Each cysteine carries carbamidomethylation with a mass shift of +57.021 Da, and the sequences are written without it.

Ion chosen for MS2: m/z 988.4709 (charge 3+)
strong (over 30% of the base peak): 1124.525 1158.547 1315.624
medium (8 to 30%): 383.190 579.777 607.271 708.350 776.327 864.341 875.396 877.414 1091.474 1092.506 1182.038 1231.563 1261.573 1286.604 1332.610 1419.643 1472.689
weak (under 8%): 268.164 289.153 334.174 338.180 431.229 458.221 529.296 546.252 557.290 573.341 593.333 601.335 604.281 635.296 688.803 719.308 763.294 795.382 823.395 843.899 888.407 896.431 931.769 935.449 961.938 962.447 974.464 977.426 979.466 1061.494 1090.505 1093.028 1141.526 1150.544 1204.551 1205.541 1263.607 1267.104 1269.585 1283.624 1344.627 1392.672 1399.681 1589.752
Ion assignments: y(2) = 338.180, y(4) = 604.281, y(5) = 719.308, y(6) = 776.327, y(7) = 875.396, y(8) = 974.464, y(9) = 1061.494, y(10) = 1158.547, y(10) 2+ = 579.777, y(11) = 1286.604, y(12) = 1399.681, y(17) 2+ = 961.938, y(20) 2+ = 1124.525, y(21) 2+ = 1182.038, y(22) 2+ = 1231.563, y(24) 2+ = 1315.624, y(24) 3+ = 877.414, y(25) 3+ = 931.769, b(3) = 334.174, b(4) = 431.229, b(6) = 601.335, y(10)-NH3 = 1141.526, y(11)-NH3 = 1269.585, y(11)-NH3 2+ = 635.296, y(24)-CH4SO 2+ = 1283.624, internal PAV = 268.164, internal PAVD = 383.190, y(17) 2+ M+1 = 962.447
Hits:
1. GIYPAVDPLDSTSTM(+15.99)LQPSVVGDEHYR	0.99
Monoisotopic mass: 2962.4019 Da
Error: -3.7 ppm
Intensity explained: 63%
Order not shown by the fragments: G1-I2, P8-D10, S11-M15, E24-H25, Y26-R27

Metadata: Experimental condition: organism: Synechococcus; treatment: cyanophage infection. Cleavage enzyme: trypsin. Instrument and fragmentation method: Q Exactive, HCD.